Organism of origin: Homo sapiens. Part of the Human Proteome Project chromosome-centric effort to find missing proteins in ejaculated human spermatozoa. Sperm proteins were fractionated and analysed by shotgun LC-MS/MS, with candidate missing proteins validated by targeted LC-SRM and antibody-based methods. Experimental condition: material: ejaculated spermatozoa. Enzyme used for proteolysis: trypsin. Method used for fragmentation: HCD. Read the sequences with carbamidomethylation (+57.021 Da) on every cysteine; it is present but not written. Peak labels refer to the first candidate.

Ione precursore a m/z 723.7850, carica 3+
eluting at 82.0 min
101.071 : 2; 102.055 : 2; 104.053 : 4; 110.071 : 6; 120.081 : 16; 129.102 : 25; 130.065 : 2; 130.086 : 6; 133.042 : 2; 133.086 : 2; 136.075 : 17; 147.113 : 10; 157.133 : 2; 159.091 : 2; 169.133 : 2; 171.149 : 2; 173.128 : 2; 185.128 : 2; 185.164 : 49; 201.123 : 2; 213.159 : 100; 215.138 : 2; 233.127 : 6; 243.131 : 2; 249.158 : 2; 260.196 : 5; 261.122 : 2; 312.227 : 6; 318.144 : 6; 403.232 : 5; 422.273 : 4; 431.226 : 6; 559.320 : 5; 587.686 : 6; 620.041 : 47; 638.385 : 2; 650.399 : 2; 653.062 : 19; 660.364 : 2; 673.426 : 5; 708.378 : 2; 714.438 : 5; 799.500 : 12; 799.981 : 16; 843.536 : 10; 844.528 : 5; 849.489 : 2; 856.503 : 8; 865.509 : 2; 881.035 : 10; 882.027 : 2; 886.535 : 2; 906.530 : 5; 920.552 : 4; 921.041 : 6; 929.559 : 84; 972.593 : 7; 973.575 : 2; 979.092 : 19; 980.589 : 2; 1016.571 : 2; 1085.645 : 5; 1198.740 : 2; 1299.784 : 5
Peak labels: 102.055: immonium E; 129.102: y1-H2O; 130.086: y1-NH3; 136.075: immonium Y; 147.113: y1; 173.128: internal IS-CO; 185.164: a2; 201.123: internal IS; 213.159: b2; 215.138: internal TL; 233.127: internal PY-CO; 243.131: internal LE; 260.196: y2; 261.122: internal PY; 312.227: b3; 318.144: internal PYG; 422.273: y8^2; 431.226: internal PYGL; 559.320: internal PYGLK; 620.041: y17^3; 650.399: y12^2; 653.062: y18^3; 673.426: y6; 799.500: y15^2; 843.536: y8; 881.035: y16^2; 920.552: y17-H2O^2; 921.041: y17-NH3^2; 929.559: y17^2; 979.092: y18^2; 1198.740: y11; 1299.784: y12
Possible identities:
#1 LVVPYGLKTLLEGISRAVLK (confidence 0.99)
PTMs: none; Calculated mass: 2168.3297 Da; Precursor error: +1.6 ppm; Protein match: Calcium-binding tyrosine phosphorylation-regulated protein (CABYR, O75952); Residues: 8-27; Precursor neutral mass: 2168.333 Da